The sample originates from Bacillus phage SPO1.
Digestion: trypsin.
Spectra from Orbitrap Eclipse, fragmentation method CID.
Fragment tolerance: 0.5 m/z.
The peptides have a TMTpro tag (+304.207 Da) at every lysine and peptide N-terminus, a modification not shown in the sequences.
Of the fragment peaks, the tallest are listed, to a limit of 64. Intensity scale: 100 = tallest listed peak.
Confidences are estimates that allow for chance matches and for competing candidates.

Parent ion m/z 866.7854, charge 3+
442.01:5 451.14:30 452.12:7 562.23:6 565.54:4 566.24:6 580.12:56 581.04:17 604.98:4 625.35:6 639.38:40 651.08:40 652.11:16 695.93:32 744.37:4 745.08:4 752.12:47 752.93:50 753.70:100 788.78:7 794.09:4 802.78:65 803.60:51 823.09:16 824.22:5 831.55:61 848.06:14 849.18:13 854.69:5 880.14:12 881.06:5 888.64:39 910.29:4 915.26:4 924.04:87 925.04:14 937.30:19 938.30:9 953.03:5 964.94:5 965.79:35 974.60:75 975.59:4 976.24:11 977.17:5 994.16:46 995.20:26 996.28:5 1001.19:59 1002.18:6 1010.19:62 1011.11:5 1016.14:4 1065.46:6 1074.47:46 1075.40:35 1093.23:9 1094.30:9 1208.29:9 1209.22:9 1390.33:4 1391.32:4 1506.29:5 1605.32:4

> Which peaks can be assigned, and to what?
451.14 is y1 +K | 580.12 is y2 +E | 651.08 is y3 +A | 752.12 is y4 +T | 823.09 is y5 +A | 880.14 is y6 +G | 937.30 is y7 +G | 994.16 is y8 +G | 1093.23 is y9 +V | 1208.29 is y10 +D | 442.01 is b1 +H | 848.06 is b5 | 1016.14 is b7 +PA | 565.54 is b8^2 +N | 639.38 is b9^2 +F | 1390.33 is b10 +L | 695.93 is b10^2 | 753.70 is b11^2 +D | 802.78 is b12^2 +V | 831.55 is b13^2 +G | 888.64 is b15^2 +GG | 924.04 is b16^2 +A | 974.60 is b17^2 +T | 1010.19 is b18^2 +A | 1074.47 is b19^2 +E | 562.23 is y2-H2O | 976.24 is y8-H2O | 1065.46 is b19-H2O^2 | 452.12 is y1+i | 581.04 is y2+i | 652.11 is y3+i | 824.22 is y5+i | 881.06 is y6+i | 938.30 is y7+i | 977.17 is y8-H2O+i | 995.20 is y8+i

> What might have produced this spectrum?
1. HYGGEPANFLDVGGGATAEK: very high, 99%